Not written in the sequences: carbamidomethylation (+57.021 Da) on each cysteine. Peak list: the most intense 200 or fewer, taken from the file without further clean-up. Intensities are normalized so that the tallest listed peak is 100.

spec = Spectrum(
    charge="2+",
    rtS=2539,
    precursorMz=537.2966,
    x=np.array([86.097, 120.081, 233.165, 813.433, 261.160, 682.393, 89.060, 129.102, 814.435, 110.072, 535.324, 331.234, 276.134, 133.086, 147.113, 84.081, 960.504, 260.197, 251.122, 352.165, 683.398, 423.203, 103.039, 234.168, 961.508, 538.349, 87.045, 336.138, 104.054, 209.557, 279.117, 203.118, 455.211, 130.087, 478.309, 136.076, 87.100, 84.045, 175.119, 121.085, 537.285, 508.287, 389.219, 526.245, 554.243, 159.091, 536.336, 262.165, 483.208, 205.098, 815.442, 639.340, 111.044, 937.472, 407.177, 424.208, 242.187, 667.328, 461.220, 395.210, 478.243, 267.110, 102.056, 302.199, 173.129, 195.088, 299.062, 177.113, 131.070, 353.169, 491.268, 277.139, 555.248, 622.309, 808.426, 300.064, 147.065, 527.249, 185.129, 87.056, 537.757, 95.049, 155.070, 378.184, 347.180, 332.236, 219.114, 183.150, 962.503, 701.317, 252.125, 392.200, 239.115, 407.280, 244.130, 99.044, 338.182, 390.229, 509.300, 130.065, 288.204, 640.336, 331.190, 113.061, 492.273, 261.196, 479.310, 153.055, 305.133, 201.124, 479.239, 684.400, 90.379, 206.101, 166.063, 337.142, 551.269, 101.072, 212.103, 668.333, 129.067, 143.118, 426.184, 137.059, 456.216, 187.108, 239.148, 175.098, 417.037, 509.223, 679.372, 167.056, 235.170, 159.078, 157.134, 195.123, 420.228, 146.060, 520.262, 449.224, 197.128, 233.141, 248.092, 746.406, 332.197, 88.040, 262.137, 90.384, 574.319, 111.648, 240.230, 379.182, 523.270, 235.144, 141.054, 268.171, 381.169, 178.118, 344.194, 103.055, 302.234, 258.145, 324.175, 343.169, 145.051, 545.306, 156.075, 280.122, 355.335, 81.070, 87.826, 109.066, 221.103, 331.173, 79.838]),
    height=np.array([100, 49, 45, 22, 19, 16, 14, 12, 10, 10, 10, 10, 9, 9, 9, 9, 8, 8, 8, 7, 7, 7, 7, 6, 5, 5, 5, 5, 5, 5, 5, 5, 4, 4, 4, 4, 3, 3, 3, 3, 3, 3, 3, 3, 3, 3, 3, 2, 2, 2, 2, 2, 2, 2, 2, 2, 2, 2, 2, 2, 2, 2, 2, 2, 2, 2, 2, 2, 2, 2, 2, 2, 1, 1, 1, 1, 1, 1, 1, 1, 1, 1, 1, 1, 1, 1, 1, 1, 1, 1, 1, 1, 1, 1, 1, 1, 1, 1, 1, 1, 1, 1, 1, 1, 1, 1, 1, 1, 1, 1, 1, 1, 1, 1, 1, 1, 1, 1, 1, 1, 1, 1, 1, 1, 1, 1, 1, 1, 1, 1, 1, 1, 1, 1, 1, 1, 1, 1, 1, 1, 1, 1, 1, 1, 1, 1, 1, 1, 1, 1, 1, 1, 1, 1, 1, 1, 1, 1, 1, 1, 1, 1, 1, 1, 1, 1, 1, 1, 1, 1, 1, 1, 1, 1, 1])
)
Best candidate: IFMFGFALK
Confidence: almost certain, 99%
Modifications: none
Elemental formula: C55H80N10O10S
Monoisotopic mass: 1072.5780 Da
Precursor mass error: +0.6 ppm
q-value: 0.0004
Source protein: Alpha-1-acid glycoprotein (LOC103680130, A0A384DLK6)
Location: 127-135
Order not shown by the fragments: G5-F6
Ions assigned:
imm(K-NH3)	84.081
imm(L/I)	86.097
imm(L/I) isotope	87.100
imm(M)	104.054
imm(F)	120.081
imm(F) isotope	121.085
y1-H2O	129.102
y1-NH3	130.087
y1	147.113
int. AL-CO	157.134
int. AL	185.129
int. FG	205.098
int. FA	219.114
a2	233.165
a2 isotope	234.168
a2 2nd isotope	235.170
y2-H2O	242.187
int. FM-CO	251.122
int. FM-CO isotope	252.125
y2	260.197
b2	261.160
b2 isotope	262.165
int. GFA	276.134
int. GFA isotope	277.139
int. FM	279.117
int. FM isotope	280.122
y3	331.234
int. FAL	332.197
y3 isotope	332.236
int. MFG	336.138
int. MFG isotope	337.142
int. FGF	352.165
int. FGF isotope	353.169
int. GFAL	389.219
b3	392.200
int. FGFA	423.203
int. FGFA isotope	424.208
int. FMF	426.184
int. FMFG	483.208
y5	535.324
y6	682.393
y6 isotope	683.398
y6 2nd isotope	684.400
y7	813.433
y7 isotope	814.435
y7 2nd isotope	815.442
y8	960.504
y8 isotope	961.508
y8 2nd isotope	962.503

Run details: The sample originates from Ursus arctos arctos. Conditions of this sample: material: blood plasma (EDTA); extract: 50K MWCO filter permeate. Digestion was done with trypsin. Acquisition: HCD on Q Exactive HF.